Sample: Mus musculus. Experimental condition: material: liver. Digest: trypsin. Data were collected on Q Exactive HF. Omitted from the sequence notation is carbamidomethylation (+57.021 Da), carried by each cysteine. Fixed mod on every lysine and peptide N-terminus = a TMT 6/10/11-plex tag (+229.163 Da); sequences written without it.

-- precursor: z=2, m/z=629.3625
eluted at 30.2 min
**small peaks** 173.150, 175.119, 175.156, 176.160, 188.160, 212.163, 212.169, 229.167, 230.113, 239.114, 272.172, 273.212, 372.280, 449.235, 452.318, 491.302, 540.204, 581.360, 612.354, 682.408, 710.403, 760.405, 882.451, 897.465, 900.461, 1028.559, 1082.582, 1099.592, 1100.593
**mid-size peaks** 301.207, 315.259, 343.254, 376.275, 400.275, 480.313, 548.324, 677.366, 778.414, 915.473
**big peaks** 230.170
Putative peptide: LHTEGDK [firm]
Mods: only the fixed ones | Monoisotopic mass: 1256.7130 Da | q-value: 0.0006 | Organism: Mus musculus | Termini: one end was not made by the enzyme
Peak assignments:
230.170: whole tag
239.114: internal HT
315.259: a1
343.254: b1
376.275: y1
449.235: y6-H2O++
452.318: a2
480.313: b2
491.302: y2
548.324: y3
581.360: b3
677.366: y4
682.408: a4
710.403: b4
760.405: y5-H2O
778.414: y5
882.451: b6
897.465: y6-H2O
915.473: y6